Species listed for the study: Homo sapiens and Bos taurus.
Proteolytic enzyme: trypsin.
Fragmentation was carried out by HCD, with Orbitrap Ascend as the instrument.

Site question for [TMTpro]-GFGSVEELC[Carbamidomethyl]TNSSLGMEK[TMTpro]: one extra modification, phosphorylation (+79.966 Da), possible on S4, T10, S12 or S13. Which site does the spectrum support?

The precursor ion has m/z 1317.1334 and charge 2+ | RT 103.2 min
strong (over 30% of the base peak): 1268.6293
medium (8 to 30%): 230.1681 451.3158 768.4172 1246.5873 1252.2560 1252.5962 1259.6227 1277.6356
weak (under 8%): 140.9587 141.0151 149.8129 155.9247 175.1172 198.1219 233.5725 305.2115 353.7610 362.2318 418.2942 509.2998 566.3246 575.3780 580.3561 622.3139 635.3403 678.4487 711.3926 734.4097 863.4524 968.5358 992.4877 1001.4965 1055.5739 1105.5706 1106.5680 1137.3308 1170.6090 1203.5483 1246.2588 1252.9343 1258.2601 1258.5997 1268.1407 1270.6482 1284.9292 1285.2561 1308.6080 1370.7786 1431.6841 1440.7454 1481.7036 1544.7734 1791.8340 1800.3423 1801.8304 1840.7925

The position is S4, as in [TMTpro]-GFGS[Phospho]VEELC[Carbamidomethyl]TNSSLGMEK[TMTpro]. S4 accounts for b8 at 1203.5483, y9 at 1270.6482 and y13 at 1801.8304, which T10 cannot do. There is a fit between b8 at 1203.5483, y9 at 1270.6482 and y13 at 1801.8304 and S4, and none between b8 at 1203.5483, y9 at 1270.6482 and y13 at 1801.8304 and S12. The fragment evidence, y6 at 968.5358, y9 at 1270.6482 and y13 at 1801.8304, agrees with S4 but not with S13.

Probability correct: 90%
Peak identities: 451.3158 -> y1 +K[TMTpro] | 580.3561 -> y2 +E | 711.3926 -> y3 +M | 768.4172 -> y4 +G | 968.5358 -> y6 +SL | 1270.6482 -> y9 +TNS | 1801.8304 -> y13 | 362.2318 -> b1 +[TMTpro]-G | 509.2998 -> b2 +F | 566.3246 -> b3 +G | 1203.5483 -> b8 | 635.3403 -> b4-H3PO4 | 734.4097 -> b5-H3PO4 | 863.4524 -> b6-H3PO4 | 992.4877 -> b7-H3PO4 | 1105.5706 -> b8-H3PO4 | 1308.6080 -> precursor-NH3++ | 305.2115 -> tag ion | 1106.5680 -> b8-H3PO4 iso1